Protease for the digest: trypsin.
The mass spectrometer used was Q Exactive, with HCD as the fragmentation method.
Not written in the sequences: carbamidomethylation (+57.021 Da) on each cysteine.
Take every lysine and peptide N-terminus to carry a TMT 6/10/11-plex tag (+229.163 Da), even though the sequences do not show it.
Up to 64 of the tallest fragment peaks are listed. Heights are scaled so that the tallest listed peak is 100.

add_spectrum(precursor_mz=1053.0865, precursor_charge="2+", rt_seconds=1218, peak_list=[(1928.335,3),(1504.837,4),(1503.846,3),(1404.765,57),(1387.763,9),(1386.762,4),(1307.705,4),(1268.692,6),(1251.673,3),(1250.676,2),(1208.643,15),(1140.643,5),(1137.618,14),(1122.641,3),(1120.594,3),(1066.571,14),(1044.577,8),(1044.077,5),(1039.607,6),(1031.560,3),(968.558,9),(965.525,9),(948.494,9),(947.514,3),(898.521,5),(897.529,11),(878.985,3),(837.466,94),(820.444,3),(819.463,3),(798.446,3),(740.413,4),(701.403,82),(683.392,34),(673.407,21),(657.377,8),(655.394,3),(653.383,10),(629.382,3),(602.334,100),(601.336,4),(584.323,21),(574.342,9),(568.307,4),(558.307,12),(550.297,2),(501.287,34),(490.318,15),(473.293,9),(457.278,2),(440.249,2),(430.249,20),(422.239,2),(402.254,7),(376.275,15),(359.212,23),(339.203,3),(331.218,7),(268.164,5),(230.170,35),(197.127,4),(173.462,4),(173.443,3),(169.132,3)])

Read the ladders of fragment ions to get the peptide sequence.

The precursor is at m/z 1053.0865, its charge is 2+, and its neutral mass is 2104.158 Da.

The y-ion series, read from the C-terminus, with a start of 19.018 (water plus a proton):
y1 376.275: +357.257 = K(+229.16)
y2 490.318: +114.043 = N
y3 653.383: +163.065 = Y
y4 740.413: +87.030 = S
y5 837.466: +97.053 = P
y6 965.525: +128.059 = Q
y7 1066.571: +101.046 = T
y8 1137.618: +71.047 = A
y9 1208.643: +71.025 = A
y10 1307.705: +99.062 = V
y11 1404.765: +97.060 = P
y12 1503.846: +99.081 = V
The gap from the last y ion to the whole peptide (MH+) is 601.32, which corresponds to perhaps W + W, after taking off the terminal +229.16

The b-ion series, read from the N-terminus, with a start of 1.007 (one proton):
b1 359.212: +358.205 = E with the terminal +229.16
b2 430.249: +71.037 = A
b3 501.287: +71.038 = A
b4 602.334: +101.047 = T
b5 701.403: +99.069 = V
b7 897.529: +196.126 = a gap that fits P + V (order open)
b8 968.558: +71.029 = A
b10 1140.643: +172.085 = a gap that fits A + T (order open)
b11 1268.692: +128.049 = Q

Match = EAATVPVAATQPSYNK, mass (calc.) = 2104.157 Da.

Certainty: almost certain
Interpreted peaks:
  169.13 int. VP-CO
  197.13 int. VP
  230.17 whole tag
  268.16 int. PVA
  331.22 a1+
  339.20 int. PVAA
  359.21 b1+
  376.28 y1+
  402.25 a2+
  430.25 b2+
  440.25 int. PVAAT
  473.29 a3+
  490.32 y2+
  501.29 b3+
  568.31 int. PVAATQ
  574.34 a4+
  584.32 b4-H2O+
  602.33 b4+
  653.38 y3+
  673.41 a5+
  683.39 b5-H2O+
  701.40 b5+
  740.41 y4+
  819.46 y5-H2O+
  820.44 y5-NH3+
  837.47 y5+
  897.53 b7+
  947.51 y6-H2O+
  948.49 y6-NH3+
  965.53 y6+
  968.56 b8+
  1044.08 p-H2O++
  1044.58 p-NH3++
  1066.57 y7+
  1122.64 b10-H2O+
  1137.62 y8+
  1140.64 b10+
  1208.64 y9+
  1251.67 b11-NH3+
  1268.69 b11+
  1307.71 y10+
  1386.76 y11-H2O+
  1404.77 y11+
  1503.85 y12+
  1504.84 y12+ M+1